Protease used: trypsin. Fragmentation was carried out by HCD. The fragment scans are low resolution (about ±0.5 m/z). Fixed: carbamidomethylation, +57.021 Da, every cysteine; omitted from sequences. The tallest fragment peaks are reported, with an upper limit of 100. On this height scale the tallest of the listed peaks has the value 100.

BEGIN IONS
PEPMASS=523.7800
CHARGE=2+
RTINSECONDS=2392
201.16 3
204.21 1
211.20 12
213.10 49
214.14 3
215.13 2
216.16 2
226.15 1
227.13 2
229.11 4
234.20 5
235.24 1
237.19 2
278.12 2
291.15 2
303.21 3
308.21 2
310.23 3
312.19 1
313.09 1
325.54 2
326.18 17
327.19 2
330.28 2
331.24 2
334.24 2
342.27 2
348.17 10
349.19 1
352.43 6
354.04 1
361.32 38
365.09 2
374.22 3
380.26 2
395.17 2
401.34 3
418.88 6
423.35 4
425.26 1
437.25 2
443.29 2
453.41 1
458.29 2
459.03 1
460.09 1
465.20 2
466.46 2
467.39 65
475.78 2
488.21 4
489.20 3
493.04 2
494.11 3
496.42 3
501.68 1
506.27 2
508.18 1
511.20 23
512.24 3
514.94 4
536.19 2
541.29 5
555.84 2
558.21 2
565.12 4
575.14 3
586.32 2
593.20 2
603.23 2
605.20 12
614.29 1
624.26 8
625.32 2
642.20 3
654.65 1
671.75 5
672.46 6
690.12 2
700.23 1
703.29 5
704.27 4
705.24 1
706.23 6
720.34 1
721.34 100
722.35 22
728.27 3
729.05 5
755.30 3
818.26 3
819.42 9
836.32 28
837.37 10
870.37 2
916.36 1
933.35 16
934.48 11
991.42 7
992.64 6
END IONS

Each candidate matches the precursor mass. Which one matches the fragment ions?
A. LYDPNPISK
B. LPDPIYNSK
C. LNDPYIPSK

Final answer: B, LPDPIYNSK. Matched b and y ions per candidate: 7 for A, 15 for B and 8 for C.

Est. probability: 99%
Fragment assignments:
b2	211.20
y2	234.20
b3-H2O	308.21
b3	326.18
y3	348.17
y6²⁺	361.32
b4	423.35
y8²⁺	467.39
y4-NH3	494.11
y4	511.20
y4+i	512.24
y5	624.26
y5+i	625.32
y6-H2O	703.29
y6	721.34
y6+i	722.35
y7-NH3	819.42
y7	836.32
y7+i	837.37
y8	933.35
y8+i	934.48